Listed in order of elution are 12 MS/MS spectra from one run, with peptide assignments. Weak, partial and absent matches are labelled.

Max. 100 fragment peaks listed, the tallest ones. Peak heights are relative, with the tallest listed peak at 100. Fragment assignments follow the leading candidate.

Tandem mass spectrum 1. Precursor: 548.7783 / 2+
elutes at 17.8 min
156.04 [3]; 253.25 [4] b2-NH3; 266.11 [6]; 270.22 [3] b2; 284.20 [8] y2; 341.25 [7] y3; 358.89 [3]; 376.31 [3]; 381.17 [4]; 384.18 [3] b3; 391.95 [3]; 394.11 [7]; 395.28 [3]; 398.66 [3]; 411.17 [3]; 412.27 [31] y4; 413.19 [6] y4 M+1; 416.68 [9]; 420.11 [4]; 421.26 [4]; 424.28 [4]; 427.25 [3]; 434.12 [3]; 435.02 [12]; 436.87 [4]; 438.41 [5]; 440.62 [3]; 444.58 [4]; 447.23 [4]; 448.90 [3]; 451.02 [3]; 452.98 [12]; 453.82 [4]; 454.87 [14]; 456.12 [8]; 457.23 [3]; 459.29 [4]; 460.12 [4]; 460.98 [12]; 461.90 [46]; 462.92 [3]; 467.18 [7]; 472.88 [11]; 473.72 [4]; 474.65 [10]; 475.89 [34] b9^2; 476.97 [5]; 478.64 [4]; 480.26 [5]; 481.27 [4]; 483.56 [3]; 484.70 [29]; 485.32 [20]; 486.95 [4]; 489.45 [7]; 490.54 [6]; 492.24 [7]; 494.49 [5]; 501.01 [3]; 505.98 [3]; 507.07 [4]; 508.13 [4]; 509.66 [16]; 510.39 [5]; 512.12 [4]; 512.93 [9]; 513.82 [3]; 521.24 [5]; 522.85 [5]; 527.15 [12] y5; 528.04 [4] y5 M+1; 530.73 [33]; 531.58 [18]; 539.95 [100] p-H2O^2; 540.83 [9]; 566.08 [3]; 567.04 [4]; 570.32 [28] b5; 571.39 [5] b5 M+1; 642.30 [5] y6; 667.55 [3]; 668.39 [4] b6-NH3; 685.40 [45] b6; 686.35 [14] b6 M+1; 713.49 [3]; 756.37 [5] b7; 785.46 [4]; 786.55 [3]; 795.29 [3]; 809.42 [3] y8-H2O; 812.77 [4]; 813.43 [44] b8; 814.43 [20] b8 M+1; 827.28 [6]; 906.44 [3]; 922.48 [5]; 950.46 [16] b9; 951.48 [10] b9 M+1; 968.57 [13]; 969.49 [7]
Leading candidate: IRNAN(+0.98)DAGHK
Match confidence: 99%
Precursor error: -0.1 ppm

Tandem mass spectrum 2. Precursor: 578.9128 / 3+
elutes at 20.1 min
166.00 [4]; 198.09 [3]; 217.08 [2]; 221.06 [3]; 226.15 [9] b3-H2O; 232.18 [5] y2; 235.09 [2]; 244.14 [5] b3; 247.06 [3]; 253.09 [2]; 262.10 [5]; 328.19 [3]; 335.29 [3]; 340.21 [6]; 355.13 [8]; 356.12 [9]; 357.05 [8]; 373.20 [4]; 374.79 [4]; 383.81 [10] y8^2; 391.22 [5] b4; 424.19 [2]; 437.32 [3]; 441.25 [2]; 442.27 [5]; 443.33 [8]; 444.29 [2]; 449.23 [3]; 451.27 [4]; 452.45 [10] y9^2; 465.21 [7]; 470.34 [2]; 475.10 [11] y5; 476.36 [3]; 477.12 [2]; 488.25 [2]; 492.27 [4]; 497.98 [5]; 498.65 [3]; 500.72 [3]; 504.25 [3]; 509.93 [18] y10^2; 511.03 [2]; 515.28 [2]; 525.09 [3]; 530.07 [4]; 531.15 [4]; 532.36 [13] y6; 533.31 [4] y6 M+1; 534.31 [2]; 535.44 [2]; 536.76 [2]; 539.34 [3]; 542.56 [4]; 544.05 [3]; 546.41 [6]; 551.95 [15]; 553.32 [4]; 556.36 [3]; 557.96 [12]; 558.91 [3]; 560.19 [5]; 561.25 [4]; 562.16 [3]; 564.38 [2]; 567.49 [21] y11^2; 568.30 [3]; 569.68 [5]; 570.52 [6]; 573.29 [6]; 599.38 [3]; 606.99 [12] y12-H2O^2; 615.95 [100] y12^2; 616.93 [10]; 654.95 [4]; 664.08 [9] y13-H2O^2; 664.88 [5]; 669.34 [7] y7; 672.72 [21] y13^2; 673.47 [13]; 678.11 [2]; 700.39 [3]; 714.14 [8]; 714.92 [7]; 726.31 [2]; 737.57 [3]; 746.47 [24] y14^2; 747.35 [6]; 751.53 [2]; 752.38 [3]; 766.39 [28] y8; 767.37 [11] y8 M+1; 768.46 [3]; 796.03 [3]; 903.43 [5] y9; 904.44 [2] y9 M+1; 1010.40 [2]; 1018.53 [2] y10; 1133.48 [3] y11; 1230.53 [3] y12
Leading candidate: GSVM(+15.99)NPN(+0.98)DHPHGGGEGR
Match confidence: 98%
Precursor error: -0.6 ppm

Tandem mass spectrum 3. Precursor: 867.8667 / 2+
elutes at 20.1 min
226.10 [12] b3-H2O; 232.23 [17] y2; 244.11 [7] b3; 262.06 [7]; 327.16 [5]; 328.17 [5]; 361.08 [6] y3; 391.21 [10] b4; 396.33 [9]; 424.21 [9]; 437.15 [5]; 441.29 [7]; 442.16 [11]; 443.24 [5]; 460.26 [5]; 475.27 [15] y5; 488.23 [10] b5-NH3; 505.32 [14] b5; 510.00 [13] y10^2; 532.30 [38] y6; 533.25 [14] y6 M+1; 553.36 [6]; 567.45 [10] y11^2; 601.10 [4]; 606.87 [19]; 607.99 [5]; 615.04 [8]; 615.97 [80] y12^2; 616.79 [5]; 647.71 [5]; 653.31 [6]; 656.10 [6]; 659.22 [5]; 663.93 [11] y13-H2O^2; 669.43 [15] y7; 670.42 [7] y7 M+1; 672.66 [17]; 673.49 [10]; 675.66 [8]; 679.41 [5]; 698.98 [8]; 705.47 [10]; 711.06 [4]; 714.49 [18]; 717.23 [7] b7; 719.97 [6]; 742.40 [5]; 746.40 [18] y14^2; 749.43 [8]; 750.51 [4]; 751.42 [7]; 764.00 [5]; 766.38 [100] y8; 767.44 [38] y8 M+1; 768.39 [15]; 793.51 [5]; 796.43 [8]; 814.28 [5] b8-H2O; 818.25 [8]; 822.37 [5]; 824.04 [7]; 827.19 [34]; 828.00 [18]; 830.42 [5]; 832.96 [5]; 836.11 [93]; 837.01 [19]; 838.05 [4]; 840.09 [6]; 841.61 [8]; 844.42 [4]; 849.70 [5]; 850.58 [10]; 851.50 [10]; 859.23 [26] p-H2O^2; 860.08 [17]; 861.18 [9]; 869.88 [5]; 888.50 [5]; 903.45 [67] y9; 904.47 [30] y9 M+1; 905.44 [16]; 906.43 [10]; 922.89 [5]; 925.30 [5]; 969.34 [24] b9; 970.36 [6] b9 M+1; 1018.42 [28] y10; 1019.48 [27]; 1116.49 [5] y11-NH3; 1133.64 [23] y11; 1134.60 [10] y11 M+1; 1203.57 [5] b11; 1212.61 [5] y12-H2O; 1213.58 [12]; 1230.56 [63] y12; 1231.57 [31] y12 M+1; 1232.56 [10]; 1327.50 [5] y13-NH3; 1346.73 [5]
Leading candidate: GSVM(+15.99)NPN(+0.98)DHPHGGGEGR
Match confidence: 98%
Precursor error: +0.7 ppm

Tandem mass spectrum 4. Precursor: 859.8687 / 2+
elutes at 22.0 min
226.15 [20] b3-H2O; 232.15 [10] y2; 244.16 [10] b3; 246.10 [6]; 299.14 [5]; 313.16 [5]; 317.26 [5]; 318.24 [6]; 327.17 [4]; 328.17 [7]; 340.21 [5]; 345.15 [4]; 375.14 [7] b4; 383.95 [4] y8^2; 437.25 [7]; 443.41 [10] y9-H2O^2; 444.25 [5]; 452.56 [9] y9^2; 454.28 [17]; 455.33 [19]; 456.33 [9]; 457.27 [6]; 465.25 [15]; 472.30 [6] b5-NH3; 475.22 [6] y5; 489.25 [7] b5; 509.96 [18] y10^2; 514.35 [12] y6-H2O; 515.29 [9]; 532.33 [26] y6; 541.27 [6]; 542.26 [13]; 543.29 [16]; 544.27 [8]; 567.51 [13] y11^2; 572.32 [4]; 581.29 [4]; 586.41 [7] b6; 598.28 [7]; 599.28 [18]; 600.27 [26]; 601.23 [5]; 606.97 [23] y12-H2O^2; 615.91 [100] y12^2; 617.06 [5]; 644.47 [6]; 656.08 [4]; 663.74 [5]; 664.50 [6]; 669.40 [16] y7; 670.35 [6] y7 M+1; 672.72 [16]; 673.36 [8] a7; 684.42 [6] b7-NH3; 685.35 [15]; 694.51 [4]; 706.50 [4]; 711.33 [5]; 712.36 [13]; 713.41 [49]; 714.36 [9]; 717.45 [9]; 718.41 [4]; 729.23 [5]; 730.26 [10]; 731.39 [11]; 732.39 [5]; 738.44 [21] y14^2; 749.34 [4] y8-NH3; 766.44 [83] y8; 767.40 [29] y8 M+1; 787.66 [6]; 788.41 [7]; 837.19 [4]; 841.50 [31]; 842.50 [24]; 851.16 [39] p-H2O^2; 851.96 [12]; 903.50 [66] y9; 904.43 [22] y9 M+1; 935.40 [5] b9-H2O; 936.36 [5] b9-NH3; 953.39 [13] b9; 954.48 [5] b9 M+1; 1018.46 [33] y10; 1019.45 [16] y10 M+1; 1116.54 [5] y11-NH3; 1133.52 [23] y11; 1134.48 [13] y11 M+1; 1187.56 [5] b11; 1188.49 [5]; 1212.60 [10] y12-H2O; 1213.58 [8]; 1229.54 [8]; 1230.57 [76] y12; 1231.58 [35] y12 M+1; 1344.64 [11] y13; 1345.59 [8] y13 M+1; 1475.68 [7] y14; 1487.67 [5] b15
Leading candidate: GSVMNPN(+0.98)DHPHGGGEGR
Match confidence: 95%
Precursor error: +0.1 ppm

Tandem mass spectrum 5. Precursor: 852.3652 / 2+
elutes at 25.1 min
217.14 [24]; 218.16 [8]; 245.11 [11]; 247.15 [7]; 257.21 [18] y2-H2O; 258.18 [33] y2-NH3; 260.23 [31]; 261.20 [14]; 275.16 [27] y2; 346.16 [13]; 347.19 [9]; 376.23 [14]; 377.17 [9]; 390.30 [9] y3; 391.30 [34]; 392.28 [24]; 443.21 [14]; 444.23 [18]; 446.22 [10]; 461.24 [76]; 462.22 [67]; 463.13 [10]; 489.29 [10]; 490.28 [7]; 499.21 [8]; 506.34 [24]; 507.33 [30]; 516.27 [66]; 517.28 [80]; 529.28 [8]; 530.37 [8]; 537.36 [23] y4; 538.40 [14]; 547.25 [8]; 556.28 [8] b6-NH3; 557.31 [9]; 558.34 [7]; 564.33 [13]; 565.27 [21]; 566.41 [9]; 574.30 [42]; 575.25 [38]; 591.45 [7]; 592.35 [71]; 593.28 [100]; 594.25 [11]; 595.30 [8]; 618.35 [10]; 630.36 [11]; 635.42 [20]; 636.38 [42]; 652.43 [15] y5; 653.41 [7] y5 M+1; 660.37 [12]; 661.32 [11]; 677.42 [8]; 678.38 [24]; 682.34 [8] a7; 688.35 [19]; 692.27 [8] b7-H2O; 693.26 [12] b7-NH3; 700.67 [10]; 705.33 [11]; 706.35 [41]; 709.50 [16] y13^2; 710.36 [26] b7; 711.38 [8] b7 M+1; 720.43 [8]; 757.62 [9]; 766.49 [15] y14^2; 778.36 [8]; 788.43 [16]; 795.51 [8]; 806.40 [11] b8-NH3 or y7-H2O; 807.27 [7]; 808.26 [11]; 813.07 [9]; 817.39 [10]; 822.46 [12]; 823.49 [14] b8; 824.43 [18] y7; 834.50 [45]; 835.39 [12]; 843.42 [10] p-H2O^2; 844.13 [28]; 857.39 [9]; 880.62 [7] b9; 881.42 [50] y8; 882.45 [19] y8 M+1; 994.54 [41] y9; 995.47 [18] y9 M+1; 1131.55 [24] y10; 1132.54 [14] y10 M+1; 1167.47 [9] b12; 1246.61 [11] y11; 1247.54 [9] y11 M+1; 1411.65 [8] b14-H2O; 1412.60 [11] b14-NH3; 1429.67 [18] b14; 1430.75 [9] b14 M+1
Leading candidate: ATNGNN(+0.98)HLGGDDFDQK
Match confidence: 60%
Could also be: ATN(+0.98)GNNHLGGDDFDQK (confidence 20%); ATNGN(+0.98)NHLGGDDFDQK (confidence 15%)

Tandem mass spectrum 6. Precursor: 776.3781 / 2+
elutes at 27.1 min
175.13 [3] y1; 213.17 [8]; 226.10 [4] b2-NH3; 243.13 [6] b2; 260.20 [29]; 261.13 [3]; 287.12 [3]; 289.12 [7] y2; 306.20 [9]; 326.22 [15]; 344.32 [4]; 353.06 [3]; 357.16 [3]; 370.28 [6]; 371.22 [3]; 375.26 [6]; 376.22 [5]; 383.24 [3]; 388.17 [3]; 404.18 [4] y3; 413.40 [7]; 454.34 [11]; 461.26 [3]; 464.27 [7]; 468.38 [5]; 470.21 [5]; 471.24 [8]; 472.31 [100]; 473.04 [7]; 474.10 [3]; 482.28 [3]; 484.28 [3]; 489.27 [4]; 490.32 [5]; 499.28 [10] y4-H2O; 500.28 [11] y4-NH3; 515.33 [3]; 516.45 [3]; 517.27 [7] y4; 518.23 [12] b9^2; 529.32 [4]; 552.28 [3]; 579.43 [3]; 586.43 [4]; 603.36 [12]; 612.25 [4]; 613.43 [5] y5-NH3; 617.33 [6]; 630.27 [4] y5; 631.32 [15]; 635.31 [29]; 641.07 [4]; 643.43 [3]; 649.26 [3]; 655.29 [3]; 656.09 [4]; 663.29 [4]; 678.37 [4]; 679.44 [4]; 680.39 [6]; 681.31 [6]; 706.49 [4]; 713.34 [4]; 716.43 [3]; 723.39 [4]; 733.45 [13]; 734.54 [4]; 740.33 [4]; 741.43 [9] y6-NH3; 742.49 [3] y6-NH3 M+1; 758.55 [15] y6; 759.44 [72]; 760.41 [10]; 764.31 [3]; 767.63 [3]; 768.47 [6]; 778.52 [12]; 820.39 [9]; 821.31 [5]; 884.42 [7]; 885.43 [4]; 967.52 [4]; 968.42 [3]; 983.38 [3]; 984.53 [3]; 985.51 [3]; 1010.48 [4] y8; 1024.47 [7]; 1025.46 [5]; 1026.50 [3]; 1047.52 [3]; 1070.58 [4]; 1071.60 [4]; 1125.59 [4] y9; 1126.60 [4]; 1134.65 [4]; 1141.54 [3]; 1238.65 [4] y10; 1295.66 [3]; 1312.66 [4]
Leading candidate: NQALDHDQLIN(+0.98)NR
Match confidence: 65%
Could also be: NQALDHDQLINN(+0.98)R (confidence 25%)

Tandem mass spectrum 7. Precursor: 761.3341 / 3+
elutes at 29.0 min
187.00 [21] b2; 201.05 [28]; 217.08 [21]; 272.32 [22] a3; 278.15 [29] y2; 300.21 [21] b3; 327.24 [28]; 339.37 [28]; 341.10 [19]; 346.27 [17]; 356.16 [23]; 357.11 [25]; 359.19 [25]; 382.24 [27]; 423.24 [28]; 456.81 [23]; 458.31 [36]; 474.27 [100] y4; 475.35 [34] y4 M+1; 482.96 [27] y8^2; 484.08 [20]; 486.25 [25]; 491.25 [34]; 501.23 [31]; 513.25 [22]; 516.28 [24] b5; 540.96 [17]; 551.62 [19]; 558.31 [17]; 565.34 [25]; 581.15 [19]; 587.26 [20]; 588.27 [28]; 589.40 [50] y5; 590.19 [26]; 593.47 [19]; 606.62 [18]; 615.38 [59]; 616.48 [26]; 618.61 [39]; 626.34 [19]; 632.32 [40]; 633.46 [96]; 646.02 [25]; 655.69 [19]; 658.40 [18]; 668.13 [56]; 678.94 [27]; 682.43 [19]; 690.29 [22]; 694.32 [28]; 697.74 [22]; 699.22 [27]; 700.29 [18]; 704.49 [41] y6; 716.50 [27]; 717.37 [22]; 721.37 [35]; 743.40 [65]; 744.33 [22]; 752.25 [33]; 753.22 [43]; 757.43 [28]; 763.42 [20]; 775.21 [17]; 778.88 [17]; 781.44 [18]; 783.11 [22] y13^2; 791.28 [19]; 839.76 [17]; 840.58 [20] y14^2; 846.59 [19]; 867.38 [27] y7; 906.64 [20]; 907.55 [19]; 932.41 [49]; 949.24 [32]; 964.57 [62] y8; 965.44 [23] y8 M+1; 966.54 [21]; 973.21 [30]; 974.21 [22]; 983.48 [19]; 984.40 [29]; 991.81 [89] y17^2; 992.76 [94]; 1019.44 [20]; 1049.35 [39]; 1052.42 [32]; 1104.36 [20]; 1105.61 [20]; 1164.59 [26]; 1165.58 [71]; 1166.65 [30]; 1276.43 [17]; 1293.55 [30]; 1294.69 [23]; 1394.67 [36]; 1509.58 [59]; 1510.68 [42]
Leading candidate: DAISESDRNN(+0.98)QSPYDDPVMK
Match confidence: 40%
Could also be: DAISESDRN(+0.98)NQSPYDDPVMK (confidence 30%); DAISESDRNNQ(+0.98)SPYDDPVMK (confidence 15%); other (confidence 15%)

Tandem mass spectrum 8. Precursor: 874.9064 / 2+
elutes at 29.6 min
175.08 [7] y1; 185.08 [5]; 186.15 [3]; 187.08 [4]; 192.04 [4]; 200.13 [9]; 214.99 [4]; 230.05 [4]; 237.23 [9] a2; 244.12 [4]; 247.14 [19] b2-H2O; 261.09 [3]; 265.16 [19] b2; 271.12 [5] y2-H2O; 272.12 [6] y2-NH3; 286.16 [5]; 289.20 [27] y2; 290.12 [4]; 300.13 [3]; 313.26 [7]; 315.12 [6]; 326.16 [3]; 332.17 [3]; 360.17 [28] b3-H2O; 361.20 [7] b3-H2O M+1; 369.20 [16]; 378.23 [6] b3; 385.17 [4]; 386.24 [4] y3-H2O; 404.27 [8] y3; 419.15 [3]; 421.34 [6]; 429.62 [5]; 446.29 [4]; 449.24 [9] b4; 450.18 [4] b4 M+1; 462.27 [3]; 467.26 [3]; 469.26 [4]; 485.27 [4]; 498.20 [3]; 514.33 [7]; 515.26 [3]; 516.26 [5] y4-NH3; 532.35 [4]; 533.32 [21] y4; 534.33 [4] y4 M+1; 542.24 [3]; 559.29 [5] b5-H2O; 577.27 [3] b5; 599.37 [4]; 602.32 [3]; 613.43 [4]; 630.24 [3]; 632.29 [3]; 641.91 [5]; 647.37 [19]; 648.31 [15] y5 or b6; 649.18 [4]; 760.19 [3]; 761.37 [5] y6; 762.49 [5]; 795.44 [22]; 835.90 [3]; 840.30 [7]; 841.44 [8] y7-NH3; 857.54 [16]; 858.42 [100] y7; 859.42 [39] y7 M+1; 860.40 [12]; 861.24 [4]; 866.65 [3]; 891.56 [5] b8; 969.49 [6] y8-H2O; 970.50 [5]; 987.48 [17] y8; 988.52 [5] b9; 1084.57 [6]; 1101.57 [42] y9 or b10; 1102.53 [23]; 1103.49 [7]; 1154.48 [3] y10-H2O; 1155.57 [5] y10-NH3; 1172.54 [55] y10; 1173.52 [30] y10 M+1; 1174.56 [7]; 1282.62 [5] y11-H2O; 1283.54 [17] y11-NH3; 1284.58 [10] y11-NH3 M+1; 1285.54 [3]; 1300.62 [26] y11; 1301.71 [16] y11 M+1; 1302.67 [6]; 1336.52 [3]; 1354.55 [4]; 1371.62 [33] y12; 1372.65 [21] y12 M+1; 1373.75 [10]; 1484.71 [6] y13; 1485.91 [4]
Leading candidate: YTIAQANEPLDEN(+0.98)NR
Match confidence: 85%
Could also be: YTIAQANEPLDENN(+0.98)R (confidence 10%)
Precursor error: -1.7 ppm

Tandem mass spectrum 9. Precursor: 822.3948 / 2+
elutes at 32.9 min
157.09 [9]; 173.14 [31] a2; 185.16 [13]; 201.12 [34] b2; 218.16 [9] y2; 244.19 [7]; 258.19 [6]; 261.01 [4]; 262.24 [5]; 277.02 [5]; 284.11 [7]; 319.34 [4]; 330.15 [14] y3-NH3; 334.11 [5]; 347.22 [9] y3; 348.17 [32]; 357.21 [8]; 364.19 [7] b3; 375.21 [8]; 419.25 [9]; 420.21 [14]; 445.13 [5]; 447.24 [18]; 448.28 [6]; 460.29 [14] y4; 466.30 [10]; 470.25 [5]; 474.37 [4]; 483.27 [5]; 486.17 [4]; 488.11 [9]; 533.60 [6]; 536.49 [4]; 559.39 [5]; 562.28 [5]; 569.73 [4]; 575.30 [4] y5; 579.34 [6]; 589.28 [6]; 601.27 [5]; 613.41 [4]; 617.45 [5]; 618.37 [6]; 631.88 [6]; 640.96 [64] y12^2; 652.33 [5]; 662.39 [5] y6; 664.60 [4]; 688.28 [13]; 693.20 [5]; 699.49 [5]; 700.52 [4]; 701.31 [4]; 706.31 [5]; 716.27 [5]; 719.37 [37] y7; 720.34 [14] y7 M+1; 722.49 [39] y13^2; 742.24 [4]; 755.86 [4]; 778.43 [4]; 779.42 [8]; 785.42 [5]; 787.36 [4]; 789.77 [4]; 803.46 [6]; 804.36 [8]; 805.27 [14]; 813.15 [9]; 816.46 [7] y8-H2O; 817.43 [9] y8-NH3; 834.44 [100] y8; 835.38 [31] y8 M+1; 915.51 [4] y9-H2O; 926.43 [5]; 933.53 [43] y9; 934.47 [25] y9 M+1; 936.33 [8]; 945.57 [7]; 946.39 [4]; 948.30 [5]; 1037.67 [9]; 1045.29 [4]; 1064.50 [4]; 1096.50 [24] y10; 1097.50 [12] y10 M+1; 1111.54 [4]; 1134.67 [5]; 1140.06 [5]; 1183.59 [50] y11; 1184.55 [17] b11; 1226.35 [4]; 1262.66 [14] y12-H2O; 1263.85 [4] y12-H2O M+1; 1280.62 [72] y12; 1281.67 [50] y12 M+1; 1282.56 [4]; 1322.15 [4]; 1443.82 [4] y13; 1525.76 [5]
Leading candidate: SLYPSYVN(+0.98)GSDLEAK
Match confidence: 99%
Precursor error: +1.5 ppm

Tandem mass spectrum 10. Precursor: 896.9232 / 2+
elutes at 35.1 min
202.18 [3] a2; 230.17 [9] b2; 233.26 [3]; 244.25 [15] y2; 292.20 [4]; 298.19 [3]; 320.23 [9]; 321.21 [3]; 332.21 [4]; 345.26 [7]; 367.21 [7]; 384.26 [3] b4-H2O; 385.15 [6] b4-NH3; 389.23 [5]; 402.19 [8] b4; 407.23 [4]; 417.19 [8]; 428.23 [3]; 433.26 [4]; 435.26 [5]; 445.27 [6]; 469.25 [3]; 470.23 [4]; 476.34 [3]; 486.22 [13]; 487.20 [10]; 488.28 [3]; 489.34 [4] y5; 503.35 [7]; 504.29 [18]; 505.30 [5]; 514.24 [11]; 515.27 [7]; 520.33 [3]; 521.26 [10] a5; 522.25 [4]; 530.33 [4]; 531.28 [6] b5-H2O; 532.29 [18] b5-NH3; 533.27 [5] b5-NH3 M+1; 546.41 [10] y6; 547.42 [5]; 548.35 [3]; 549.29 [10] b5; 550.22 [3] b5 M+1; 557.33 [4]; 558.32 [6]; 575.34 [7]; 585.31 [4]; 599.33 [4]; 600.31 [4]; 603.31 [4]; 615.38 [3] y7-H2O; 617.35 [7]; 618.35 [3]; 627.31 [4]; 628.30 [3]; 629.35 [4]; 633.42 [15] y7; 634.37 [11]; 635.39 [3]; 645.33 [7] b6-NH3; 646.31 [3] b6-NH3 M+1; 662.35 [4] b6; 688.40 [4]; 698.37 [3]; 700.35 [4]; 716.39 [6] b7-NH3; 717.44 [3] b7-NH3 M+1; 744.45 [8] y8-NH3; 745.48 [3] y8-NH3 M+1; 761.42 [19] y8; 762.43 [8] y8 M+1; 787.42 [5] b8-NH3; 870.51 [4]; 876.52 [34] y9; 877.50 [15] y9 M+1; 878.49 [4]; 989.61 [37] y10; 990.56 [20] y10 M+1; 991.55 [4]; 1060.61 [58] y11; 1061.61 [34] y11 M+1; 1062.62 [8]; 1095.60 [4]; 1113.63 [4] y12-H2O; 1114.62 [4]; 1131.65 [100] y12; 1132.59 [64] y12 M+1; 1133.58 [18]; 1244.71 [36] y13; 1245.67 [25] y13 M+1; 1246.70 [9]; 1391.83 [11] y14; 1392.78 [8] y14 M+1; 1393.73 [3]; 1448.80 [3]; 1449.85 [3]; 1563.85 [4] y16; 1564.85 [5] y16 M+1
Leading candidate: NDN(+0.98)GFIAALDQSGGSTPK
Match confidence: 98%
Precursor error: +2.4 ppm

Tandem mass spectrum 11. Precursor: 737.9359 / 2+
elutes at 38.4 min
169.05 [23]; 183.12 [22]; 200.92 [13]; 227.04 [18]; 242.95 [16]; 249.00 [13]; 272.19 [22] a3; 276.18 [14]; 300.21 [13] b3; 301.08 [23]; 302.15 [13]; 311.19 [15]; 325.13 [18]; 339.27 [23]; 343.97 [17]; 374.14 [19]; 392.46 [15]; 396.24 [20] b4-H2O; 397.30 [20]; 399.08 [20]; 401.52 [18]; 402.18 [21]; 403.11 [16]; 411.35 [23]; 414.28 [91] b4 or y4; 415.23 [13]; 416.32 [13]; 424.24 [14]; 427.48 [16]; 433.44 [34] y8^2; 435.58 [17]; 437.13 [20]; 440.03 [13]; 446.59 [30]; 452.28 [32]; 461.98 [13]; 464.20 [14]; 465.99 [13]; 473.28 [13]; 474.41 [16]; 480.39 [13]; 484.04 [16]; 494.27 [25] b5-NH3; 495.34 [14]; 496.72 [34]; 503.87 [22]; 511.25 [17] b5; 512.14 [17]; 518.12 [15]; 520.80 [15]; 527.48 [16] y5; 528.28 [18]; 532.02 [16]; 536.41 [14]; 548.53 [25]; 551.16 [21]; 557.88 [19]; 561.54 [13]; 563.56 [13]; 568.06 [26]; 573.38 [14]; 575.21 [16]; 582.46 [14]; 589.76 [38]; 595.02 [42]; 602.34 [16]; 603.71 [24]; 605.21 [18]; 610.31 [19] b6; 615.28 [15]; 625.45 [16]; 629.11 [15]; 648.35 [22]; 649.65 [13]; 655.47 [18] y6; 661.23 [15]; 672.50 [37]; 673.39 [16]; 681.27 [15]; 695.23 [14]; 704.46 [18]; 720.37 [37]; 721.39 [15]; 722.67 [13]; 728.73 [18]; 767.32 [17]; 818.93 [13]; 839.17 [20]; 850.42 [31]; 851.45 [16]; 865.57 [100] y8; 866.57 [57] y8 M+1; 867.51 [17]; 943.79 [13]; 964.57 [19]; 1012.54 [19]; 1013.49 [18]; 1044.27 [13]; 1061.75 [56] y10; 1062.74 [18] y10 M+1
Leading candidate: LN(+0.98)ANPVPIQLPIGK
Match confidence: 98%
Precursor error: +1.2 ppm

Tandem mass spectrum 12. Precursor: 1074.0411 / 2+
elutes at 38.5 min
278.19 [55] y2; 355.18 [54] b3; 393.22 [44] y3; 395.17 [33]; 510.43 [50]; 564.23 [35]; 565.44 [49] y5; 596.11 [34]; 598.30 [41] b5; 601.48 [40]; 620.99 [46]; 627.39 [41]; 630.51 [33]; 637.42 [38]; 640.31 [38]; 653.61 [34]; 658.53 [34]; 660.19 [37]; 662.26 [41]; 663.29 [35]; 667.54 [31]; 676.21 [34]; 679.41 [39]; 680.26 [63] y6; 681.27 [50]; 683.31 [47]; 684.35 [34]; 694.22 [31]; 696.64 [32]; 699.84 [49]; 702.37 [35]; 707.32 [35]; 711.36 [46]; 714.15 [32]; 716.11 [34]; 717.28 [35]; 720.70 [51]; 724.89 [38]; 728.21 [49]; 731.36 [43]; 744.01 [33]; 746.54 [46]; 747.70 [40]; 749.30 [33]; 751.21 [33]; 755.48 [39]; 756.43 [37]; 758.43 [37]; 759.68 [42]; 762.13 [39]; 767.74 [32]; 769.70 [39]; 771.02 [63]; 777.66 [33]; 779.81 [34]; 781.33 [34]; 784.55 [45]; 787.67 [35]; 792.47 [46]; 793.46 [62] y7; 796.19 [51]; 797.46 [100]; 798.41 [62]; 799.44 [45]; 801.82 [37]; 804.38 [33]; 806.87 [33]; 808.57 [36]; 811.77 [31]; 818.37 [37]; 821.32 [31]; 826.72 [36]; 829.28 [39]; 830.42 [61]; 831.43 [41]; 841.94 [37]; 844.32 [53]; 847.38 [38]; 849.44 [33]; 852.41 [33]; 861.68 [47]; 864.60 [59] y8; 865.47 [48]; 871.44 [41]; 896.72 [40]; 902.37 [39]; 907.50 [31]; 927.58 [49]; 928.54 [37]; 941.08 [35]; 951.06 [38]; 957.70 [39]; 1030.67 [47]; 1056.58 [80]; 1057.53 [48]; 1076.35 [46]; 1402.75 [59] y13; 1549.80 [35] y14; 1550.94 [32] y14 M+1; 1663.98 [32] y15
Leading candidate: ILQENFDNVPIALDTAN(+0.98)MK
Match confidence: 50%
Could also be: LLQENFDNVPIALDTAN(+0.98)MK (confidence 50%)

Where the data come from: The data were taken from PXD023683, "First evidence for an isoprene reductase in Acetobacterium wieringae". For digestion, trypsin was used. Note that the data were acquired on Orbitrap Fusion Lumos with HCD fragmentation. Fragment masses are of low resolution, good to about 0.5 m/z.